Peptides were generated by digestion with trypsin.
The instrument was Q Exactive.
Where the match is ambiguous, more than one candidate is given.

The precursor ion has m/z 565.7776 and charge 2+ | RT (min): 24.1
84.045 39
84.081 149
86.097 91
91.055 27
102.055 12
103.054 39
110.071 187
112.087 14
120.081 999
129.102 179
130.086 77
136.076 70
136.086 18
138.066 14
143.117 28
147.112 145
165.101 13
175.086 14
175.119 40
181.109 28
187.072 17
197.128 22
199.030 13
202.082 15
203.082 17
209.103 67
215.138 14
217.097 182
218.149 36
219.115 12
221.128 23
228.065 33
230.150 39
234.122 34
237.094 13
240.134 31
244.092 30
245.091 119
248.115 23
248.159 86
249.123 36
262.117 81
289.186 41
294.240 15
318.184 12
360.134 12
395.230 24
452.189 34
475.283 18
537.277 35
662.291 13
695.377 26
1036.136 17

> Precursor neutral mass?
With 1.00728 as the proton mass, (m/z − 1.00728) × 2 = 1129.541 Da.

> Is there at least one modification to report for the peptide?
Nope.

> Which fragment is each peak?
- y1, 147.112
- y2, 218.149
- y3, 289.186
- y5, 475.283
- y7, 695.377
- b2, 262.117
- y1-H2O, 129.102
- y1-NH3, 130.086
- b2-NH3, 245.091
- a2, 234.122
- internal NS, 202.082
- imm K-NH3, 84.081
- imm F, 120.081
- imm Y, 136.076

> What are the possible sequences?
FNSSGYSVAAK (secure)

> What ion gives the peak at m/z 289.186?
The ion y3 gives the peak at m/z 289.186; it corresponds to the last 3 residues (AAK), charge 1+.